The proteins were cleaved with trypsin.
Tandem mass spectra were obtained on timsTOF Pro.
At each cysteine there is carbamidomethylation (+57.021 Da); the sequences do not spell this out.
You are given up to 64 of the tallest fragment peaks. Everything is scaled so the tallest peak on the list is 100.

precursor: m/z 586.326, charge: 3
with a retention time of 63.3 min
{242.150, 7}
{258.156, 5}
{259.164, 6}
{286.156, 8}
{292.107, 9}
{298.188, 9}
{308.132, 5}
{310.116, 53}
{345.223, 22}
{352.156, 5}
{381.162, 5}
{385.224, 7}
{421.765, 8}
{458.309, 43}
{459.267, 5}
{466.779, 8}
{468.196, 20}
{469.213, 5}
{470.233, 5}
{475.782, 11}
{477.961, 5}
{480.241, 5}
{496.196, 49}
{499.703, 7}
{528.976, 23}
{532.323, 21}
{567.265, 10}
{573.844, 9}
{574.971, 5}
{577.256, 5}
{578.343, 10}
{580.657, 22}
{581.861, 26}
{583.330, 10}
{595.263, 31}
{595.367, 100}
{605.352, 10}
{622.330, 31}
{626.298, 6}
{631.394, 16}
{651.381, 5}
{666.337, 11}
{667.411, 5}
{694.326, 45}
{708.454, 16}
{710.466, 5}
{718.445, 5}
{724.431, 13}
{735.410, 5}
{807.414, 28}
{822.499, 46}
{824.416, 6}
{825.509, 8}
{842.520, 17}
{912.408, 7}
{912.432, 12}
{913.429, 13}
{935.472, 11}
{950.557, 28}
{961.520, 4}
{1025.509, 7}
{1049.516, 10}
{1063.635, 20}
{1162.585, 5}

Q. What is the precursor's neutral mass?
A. 1755.956 Da [(m/z − 1.00728) × 3].

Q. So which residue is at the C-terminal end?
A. Arginine [R].

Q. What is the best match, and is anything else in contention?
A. DGHWVVLQNIHLVAR [confident]

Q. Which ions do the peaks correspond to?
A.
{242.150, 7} internal LQ
{258.156, 5} none
{259.164, 6} none
{286.156, 8} internal WV
{292.107, 9} b3-H2O
{298.188, 9} y5 2+
{308.132, 5} none
{310.116, 53} b3
{345.223, 22} y3
{352.156, 5} none
{381.162, 5} none
{385.224, 7} internal WVV
{421.765, 8} none
{458.309, 43} y4
{459.267, 5} none
{466.779, 8} none
{468.196, 20} none
{469.213, 5} none
{470.233, 5} none
{475.782, 11} y8 2+
{477.961, 5} none
{480.241, 5} none
{496.196, 49} b4
{499.703, 7} none
{528.976, 23} y13 3+
{532.323, 21} y9 2+
{567.265, 10} a5
{573.844, 9} none
{574.971, 5} none
{577.256, 5} b5-H2O
{578.343, 10} y5-NH3
{580.657, 22} precursor-NH3 3+
{581.861, 26} y10 2+
{583.330, 10} none
{595.263, 31} b5
{595.367, 100} y5
{605.352, 10} none
{622.330, 31} none
{626.298, 6} none
{631.394, 16} y11 2+
{651.381, 5} none
{666.337, 11} a6
{667.411, 5} none
{694.326, 45} b6
{708.454, 16} y6
{710.466, 5} none
{718.445, 5} none
{724.431, 13} y12 2+
{735.410, 5} none
{807.414, 28} b7
{822.499, 46} y7
{824.416, 6} none
{825.509, 8} none
{842.520, 17} none
{912.408, 7} none
{912.432, 12} none
{913.429, 13} none
{935.472, 11} b8
{950.557, 28} y8
{961.520, 4} none
{1025.509, 7} none
{1049.516, 10} b9
{1063.635, 20} y9
{1162.585, 5} b10